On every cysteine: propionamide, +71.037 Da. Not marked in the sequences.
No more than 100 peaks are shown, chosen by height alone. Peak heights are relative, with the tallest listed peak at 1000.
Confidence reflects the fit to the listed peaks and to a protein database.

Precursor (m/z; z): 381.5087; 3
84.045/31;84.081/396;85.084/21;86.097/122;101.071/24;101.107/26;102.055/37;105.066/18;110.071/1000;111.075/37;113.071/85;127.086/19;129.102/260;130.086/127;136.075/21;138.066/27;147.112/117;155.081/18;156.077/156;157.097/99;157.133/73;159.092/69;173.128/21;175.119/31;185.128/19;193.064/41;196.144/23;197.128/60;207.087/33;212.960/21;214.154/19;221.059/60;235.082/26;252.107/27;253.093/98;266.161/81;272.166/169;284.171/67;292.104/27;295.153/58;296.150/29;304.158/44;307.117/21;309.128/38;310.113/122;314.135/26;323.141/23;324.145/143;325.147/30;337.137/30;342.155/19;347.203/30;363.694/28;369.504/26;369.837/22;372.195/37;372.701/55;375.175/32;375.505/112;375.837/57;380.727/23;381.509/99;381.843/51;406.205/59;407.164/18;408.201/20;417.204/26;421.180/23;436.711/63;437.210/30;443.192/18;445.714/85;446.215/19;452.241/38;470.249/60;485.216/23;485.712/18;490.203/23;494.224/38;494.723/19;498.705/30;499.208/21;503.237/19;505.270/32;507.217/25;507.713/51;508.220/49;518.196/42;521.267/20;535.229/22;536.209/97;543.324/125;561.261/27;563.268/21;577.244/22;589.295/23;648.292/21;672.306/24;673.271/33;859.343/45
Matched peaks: 147.112 y(1) +K; 284.171 y(2) +H; 470.249 y(3) +W; 304.158 y(4)++ +H; 417.204 y(6)++ +PE; 445.714 y(7)++ +G; 253.093 b(2) +HN(+0.98); 310.113 b(3) +G; 407.164 b(4) +P; 536.209 b(5) +E; 673.271 b(6) +H; 337.137 b(6)++; 859.343 b(7) +W; 498.705 b(8)++ +H; 129.102 y(1)-H2O; 130.086 y(1)-NH3; 266.161 y(2)-H2O; 452.241 y(3)-H2O; 589.295 y(4)-H2O; 408.201 y(6)-H2O++; 436.711 y(7)-H2O++; 494.224 y(8)-H2O++; 235.082 b(2)-H2O; 292.104 b(3)-H2O; 518.196 b(5)-H2O; 375.505 parent-H2O+++; 381.509 parent+++; 127.086 internal-GP-CO; 155.081 internal-GP; 296.150 internal-HW-CO; 324.145 internal-HW; 421.180 internal-GPEH; 84.045 imm. E-H2O; 84.081 imm. K-NH3; 101.107 imm. K; 102.055 imm. E; 110.071 imm. H; 159.092 imm. W; 85.084 imm. K-NH3 isotope; 111.075 imm. H isotope; 325.147 internal-HW isotope; 375.837 parent-H2O+++ isotope; 381.843 parent+++ isotope; 437.210 y(7)-H2O++ isotope; 446.215 y(7)++ isotope; 494.723 y(8)-H2O++ isotope; 499.208 b(8)++ isotope
Putative IDs:
1) HN(+0.98)GPEHWHK (0.99)
PTMs: deamidation on N2
Elemental formula: C51H67N17O14
Monoisotopic mass: 1141.5053 Da
Explained intensity: 64%
Bonds covered: 7 of 8
Protein's organism: Bos taurus
Neutral mass: 1141.504 Da
Order not fixed by the main ion series: H1-N2

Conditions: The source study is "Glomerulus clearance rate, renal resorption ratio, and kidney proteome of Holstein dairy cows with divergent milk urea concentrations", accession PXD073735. Source organism: Bos taurus. Experimental condition: strain: German Holstein; material: kidney cortex and medulla; medium: total mixed ration, 15% crude protein. Protein digestion was performed with trypsin. MS/MS acquired on Q Exactive HF.